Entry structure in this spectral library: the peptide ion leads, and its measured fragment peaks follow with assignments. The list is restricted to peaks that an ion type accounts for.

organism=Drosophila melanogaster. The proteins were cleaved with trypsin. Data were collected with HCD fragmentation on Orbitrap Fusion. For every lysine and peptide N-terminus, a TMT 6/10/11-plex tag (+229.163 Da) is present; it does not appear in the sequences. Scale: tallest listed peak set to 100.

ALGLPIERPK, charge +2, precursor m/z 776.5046
230.1700 100 cleaved tag
273.2121 31 a1
301.2069 62 b1
376.2753 25 y1
386.2960 9 a2
414.2909 24 b2
471.3124 50 b3
473.3281 45 y2
556.4015 21 a4
584.3963 39 b4
612.4021 8 y3-17
629.4291 17 y3
767.9899 20 precursor-17^2
951.5821 16 y6-17
968.6085 46 y6
1138.7136 21 y8
1139.7164 23 y8 M+1
1251.7983 14 y9
1252.8009 18 y9 M+1
Confidence in the match: 99%

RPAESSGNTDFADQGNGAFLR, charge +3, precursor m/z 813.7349
120.0808 31 immonium F
175.1188 28 y1
230.1700 32 cleaved tag
288.2026 7 y2
386.2708 15 b1
435.2709 8 y3
514.7692 23 b8^2
537.3339 9 b3-17
563.3293 15 y5
565.2922 7 b9^2
613.8006 11 b10-18^2
614.2978 13 b10-17^2
622.8063 100 b10^2
666.3769 11 b4-17
677.3723 10 y6
696.3406 10 b11^2
734.3939 36 y7
789.3732 11 b13^2
789.8740 13 b13^2 M+1
845.4250 25 y8-17
862.4524 43 y8
914.4891 7 b7
977.4793 30 y9
1028.5306 9 b8
1048.5160 24 y10
1195.5841 13 y11
1196.5865 16 y11 M+1
1244.6055 21 b10
Confidence in the match: 99%

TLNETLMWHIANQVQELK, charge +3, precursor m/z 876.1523
159.0916 51 immonium W
230.1698 61 cleaved tag
324.1447 11 int(WH)
376.2749 58 y1
489.3586 27 y2
530.3492 14 a3
618.4014 23 y3
678.3516 16 b9^2
678.8530 19 b9^2 M+1
687.3862 19 b4
746.4596 37 y4
788.4335 40 b5
845.5289 19 y5
901.5181 68 b6
1032.5580 100 b7
1087.6283 14 y7
1158.6654 30 y8
1218.6362 38 b8
Confidence in the match: 99%

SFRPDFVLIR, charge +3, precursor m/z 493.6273
120.0809 30 immonium F
158.0925 12 y1-17
175.1191 67 y1
213.0871 16 int(PD)
230.1703 15 cleaved tag
247.1441 9 int(FV)
271.1764 15 y2-17
288.2030 10 y2
310.6895 18 b3^2
317.2022 21 b1
360.1554 10 int(PDF)
384.2604 8 y3-17
401.2871 27 y3
416.7293 100 b5^2
436.2758 10 a2
464.2708 22 b2
490.2638 33 b6^2
500.3556 23 y4
539.7982 33 b7^2
596.3403 26 b8^2
603.3455 41 b3-17
647.4245 67 y5
762.4515 17 y6
815.4260 23 b5-17
859.5046 43 y7
Confidence in the match: 99%